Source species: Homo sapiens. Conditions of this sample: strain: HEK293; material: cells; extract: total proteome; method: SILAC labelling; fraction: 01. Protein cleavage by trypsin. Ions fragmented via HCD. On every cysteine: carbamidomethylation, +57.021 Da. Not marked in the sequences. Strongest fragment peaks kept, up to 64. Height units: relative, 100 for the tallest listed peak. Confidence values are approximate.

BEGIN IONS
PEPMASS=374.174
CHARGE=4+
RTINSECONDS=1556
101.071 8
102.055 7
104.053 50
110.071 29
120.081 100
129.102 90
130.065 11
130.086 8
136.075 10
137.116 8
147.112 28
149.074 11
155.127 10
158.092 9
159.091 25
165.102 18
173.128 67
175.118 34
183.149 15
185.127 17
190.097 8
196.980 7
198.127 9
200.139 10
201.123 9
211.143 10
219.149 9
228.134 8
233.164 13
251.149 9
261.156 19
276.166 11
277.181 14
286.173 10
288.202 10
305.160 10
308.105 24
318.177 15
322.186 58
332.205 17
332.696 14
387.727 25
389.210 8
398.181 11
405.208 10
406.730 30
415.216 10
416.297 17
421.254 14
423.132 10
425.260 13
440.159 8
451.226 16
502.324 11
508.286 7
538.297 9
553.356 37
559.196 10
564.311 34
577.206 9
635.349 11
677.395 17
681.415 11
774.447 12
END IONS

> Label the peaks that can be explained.
147.112 (y1) | 416.297 (y3) | 553.356 (y4) | 277.181 (y4(2+)) | 681.415 (y5) | 406.730 (y6(2+)) | 308.105 (b2) | 423.132 (b3) | 129.102 (y1-H2O) | 130.086 (y1-NH3) | 200.139 (y3-NH3(2+)) | 332.696 (y5-NH3(2+)) | 101.071 (Imm-Q) | 104.053 (Imm-M) | 110.071 (Imm-H) | 120.081 (Imm-F)

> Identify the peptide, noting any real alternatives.
FCDQMMQHLRK (near certain)

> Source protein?
Transformation/transcription domain-associated protein (TRRAP, Q9Y4A5), residues 1463 to 1473.

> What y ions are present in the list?
y1, y3, y4, y5 and y6.